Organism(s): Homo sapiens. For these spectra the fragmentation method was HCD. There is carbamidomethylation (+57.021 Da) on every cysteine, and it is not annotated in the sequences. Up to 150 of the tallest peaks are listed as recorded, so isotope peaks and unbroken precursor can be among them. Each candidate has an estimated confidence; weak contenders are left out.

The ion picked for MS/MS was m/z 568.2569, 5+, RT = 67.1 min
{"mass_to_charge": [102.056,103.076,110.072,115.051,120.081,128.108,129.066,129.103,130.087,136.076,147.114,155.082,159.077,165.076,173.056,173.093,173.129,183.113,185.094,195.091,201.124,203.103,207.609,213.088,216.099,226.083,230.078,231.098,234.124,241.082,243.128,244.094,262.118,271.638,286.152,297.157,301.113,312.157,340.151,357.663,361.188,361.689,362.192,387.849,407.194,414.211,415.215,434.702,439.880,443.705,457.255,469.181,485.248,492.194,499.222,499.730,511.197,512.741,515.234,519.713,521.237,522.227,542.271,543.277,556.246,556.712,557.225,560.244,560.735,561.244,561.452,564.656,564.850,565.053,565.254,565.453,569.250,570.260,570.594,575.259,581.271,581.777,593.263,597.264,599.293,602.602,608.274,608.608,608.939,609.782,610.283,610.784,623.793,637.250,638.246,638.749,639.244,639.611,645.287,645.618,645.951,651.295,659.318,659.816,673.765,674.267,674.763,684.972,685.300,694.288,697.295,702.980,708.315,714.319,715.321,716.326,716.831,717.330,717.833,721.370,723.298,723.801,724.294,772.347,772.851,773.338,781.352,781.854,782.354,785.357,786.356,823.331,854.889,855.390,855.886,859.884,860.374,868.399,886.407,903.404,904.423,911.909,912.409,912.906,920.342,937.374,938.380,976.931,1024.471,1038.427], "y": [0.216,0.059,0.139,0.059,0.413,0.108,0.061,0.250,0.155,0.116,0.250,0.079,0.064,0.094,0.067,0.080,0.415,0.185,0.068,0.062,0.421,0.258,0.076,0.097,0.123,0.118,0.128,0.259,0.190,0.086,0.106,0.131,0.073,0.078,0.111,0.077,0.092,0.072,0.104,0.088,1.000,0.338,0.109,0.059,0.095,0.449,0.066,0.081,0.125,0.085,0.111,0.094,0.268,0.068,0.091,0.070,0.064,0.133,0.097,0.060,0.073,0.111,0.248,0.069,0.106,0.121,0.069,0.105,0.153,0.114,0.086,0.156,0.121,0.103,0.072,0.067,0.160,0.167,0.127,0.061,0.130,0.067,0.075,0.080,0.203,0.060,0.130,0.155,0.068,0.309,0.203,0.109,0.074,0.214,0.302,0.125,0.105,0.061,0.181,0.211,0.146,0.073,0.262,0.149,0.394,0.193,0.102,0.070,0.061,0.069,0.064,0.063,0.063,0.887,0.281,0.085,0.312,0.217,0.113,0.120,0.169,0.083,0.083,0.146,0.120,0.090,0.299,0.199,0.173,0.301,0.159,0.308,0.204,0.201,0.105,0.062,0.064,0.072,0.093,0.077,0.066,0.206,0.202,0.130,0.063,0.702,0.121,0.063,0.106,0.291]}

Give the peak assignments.
102.06 immonium E
110.07 immonium H
115.05 internal GG
120.08 immonium F
129.07 internal AG
129.10 y1-H2O
130.09 y1-NH3
147.11 y1
155.08 internal AT-H2O
173.06 internal GD
173.09 internal AT
203.10 internal TE-CO
207.61 b3 2+
213.09 internal TE-H2O
216.10 internal EN-CO
226.08 internal EN-H2O
230.08 internal GGD
231.10 internal TE
234.12 b4-H2O 2+
243.13 b4 2+
244.09 internal EN
262.12 internal NF
271.64 b5 2+
286.15 b2
301.11 internal AGGD
357.66 b7 2+
361.19 y6 2+
361.69 y6 2+ 13C
362.19 y6 2+ 13C2
387.85 y10 3+
414.21 b3
415.22 b3 13C
434.70 b9-H2O 2+
439.88 y12 3+
443.71 b9 2+
457.26 a4
485.25 b4
499.22 b10-H2O 2+
512.74 y9 2+
521.24 y14 3+
542.27 b5
543.28 b5 13C
556.25 b11-H2O 2+
564.66 parent-H2O 5+
564.85 parent-NH3 5+
565.05 parent-NH3 5+ 13C
565.25 b11 2+
570.26 y15 3+
570.59 y15 3+ 13C
581.27 y10 2+
581.78 y10 2+ 13C
599.29 b6
608.27 y16 3+
608.61 y16 3+ 13C
608.94 y16 3+ 13C2
609.78 y11 2+
610.28 y11 2+ 13C
610.78 y11 2+ 13C2
651.30 y17 3+
659.32 y12 2+
659.82 y12 2+ 13C
684.97 y18 3+
697.30 b7-NH3
708.32 y13-NH3 2+
714.32 b7
715.32 b7 13C
716.33 b7 13C2
716.83 y13 2+
717.33 y13 2+ 13C
717.83 y13 2+ 13C2
721.37 y6
772.35 y14-H2O 2+
772.85 y14-H2O 2+ 13C
781.35 y14 2+
781.85 y14 2+ 13C
782.35 y14 2+ 13C2
785.36 b8
786.36 b8 13C
854.89 y15 2+
855.39 y15 2+ 13C
855.89 y15 2+ 13C2
868.40 b9-H2O
886.41 b9
911.91 y16 2+
912.41 y16 2+ 13C
912.91 y16 2+ 13C2
1024.47 y9

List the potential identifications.
REQAGGDATENFEDVGHSTDAREMSK (0.99)
Likely interfering peptide: VTNWDDMEK/2 at m/z 569.25, with b2 201.12, y3 407.19, y4 522.23, y5 637.25, y6 823.33, y7 937.37, y8 1038.43